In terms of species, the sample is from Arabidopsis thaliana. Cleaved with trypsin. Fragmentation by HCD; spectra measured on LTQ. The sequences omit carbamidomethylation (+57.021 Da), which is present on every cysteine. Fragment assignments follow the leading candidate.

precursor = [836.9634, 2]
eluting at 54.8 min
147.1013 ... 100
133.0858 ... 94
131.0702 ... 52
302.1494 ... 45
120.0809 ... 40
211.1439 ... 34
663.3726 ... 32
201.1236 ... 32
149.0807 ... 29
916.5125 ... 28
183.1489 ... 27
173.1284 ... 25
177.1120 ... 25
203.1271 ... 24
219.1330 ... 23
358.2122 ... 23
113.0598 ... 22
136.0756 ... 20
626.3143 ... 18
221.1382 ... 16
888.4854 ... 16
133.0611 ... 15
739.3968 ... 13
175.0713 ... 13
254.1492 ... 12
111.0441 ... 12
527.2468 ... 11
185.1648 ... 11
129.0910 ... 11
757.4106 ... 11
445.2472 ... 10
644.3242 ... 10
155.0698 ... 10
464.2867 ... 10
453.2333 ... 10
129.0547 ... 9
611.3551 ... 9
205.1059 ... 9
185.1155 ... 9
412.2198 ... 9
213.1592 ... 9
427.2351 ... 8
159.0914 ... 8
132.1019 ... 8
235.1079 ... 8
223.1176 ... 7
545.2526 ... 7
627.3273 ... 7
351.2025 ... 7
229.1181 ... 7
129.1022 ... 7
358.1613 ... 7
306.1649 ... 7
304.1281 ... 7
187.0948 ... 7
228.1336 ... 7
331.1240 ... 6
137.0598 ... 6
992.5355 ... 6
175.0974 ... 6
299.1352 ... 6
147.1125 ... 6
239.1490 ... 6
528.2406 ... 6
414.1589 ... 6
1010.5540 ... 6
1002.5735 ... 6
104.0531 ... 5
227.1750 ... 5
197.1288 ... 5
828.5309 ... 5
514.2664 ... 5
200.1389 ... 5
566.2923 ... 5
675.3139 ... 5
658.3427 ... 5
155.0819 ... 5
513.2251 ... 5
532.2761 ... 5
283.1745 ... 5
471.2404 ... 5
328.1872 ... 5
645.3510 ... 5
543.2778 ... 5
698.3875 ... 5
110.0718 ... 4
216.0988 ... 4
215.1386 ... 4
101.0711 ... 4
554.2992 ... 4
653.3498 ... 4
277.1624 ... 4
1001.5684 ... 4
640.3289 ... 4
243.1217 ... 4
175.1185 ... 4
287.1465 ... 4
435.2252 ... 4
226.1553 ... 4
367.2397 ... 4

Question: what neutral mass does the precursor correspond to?
1671.912 Da, i.e. (m/z − 1.00728) × 2.

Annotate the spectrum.
y1+	132.1019
y2+	219.1330
y3+	306.1649
y4+	453.2333
y6+	663.3726
y9+	916.5125
b2+	213.1592
b3+	328.1872
b6+	543.2778
b7+	644.3242
b8+	757.4106
b11+	1010.5540
y2-H2O+	201.1236
y4-H2O+	435.2252
y6-H2O+	645.3510
b7-H2O+	626.3143
b8-H2O+	739.3968
b11-H2O+	992.5355
a2+	185.1648
int SGA	216.0988
int PGV	254.1492
int DSGA	331.1240
int PGVP	351.2025
int PIF	358.2122
int PIFS	445.2472
int PGVPI	464.2867
int PIFSS	532.2761
int PGVPIF	611.3551
immonium F	120.0809

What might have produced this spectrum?
IVDSGATLPGVPIFSSL
Conf.: 99%
Alternatives: -

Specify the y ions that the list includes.
y1, y2, y3, y4, y6 and y9.

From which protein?
T3P18.17 (Q9SXD6), residues 291 to 307; the same sequence is also encoded elsewhere (other genes: 13).